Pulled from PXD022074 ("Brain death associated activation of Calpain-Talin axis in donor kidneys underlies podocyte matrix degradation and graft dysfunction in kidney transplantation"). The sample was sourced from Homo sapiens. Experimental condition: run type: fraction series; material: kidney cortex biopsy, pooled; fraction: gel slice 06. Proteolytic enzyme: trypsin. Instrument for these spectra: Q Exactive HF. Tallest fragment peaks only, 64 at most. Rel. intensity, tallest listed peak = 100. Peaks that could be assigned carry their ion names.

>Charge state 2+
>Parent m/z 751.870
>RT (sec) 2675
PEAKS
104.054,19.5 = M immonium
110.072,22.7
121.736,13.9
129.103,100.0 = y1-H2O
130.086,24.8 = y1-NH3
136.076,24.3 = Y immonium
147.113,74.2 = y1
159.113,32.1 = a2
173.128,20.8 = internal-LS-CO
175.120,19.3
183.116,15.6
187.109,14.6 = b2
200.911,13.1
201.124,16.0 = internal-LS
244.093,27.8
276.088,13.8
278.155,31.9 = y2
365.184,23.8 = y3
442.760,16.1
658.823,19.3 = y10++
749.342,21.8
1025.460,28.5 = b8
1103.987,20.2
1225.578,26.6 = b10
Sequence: SVQYRDFELSMK
Reliability: 90%
Mods: none
Molecular formula: C66H103N17O21S
Explained intensity: 71%
Bonds covered: 5 of 11
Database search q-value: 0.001
Species: Homo sapiens
Neutral mass: 1501.725 Da